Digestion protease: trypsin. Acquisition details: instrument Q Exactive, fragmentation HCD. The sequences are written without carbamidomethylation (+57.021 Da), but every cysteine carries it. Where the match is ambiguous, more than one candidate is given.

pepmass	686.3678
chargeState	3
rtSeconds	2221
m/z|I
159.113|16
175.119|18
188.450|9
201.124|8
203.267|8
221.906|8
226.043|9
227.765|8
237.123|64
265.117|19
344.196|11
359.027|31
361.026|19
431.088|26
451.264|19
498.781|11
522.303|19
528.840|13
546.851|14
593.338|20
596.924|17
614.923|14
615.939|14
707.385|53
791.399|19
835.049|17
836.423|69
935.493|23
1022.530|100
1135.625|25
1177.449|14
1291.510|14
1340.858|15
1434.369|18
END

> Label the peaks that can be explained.
175.119	y1
451.264	y3
522.303	y4
593.338	y5
707.385	y6
836.423	y7
935.493	y8
1022.530	y9
1135.625	y10
265.117	b2
791.399	b8-H2O
237.123	a2
201.124	SL internal

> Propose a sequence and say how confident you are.
TYTSLSGVLISVENAAYLR (99%)

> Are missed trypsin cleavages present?
Missed sites: 0.

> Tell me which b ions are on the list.
b2.

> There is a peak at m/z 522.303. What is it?
The m/z 522.303 peak is y4, meaning the last 4 residues (AYLR), charge 1+.